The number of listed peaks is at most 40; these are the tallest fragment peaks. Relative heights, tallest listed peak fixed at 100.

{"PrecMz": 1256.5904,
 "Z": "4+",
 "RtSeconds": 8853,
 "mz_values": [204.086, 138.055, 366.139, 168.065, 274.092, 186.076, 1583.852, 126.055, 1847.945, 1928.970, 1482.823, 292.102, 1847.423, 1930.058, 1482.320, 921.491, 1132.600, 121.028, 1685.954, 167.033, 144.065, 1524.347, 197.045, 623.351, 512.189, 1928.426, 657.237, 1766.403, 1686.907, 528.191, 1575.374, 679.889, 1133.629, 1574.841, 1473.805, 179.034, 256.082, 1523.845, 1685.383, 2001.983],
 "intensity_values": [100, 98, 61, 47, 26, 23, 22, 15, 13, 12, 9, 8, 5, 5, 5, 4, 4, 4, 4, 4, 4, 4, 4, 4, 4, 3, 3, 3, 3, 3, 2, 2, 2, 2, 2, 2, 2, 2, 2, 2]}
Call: none found
Measured neutral mass: 5022.332 Da

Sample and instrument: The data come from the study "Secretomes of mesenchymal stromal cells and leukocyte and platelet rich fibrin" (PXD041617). Organism(s): Homo sapiens. Experimental condition: material: L-PRF conditioned medium; extract: conditioned medium, 3 kDa ultrafiltration. The protein sample was treated with trypsin for digestion. Fragmentation was carried out by HCD, with LTQ Orbitrap Elite as the instrument.